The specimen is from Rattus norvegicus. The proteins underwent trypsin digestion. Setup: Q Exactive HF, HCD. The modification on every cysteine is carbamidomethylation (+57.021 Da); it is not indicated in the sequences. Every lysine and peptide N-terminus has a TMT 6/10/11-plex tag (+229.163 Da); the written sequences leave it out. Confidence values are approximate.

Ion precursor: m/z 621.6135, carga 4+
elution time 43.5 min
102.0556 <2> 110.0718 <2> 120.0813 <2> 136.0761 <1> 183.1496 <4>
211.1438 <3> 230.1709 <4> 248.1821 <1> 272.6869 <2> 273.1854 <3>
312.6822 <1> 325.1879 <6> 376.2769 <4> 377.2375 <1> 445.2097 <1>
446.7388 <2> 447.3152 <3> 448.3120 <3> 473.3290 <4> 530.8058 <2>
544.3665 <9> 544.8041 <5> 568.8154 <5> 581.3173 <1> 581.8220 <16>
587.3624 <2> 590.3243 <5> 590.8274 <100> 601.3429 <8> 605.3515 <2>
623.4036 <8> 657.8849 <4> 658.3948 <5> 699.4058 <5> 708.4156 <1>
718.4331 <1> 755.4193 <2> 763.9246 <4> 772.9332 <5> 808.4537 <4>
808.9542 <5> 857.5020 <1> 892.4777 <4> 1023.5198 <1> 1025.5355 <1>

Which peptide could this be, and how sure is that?
VAPEEHPVLLTEAPLNPKA
Conf.: 99%

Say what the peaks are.
447.3152 (y2 +KA) | 544.3665 (y3 +P) | 272.6869 (y3++) | 755.4193 (b5) | 892.4777 (b6 +H) | 446.7388 (b6++) | 544.8041 (b8++ +PV) | 601.3429 (b9++ +L) | 657.8849 (b10++ +L) | 708.4156 (b11++ +T) | 772.9332 (b12++ +E) | 808.4537 (b13++ +A) | 699.4058 (b11-H2O++) | 763.9246 (b12-H2O++) | 325.1879 (PLN internal) | 102.0556 (Imm-E) | 110.0718 (Imm-H) | 230.1709 (whole tag) | 808.9542 (b13++ 13C)

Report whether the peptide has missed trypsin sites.
Number missed: 1, directly after K18.

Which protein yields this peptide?
Actin, cytoplasmic 2 (Actg1, P63259), residues 96 to 114 (not unique: other genes encoding it, 6).

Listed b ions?
b5, b6, b8, b9, b10, b11, b12 and b13.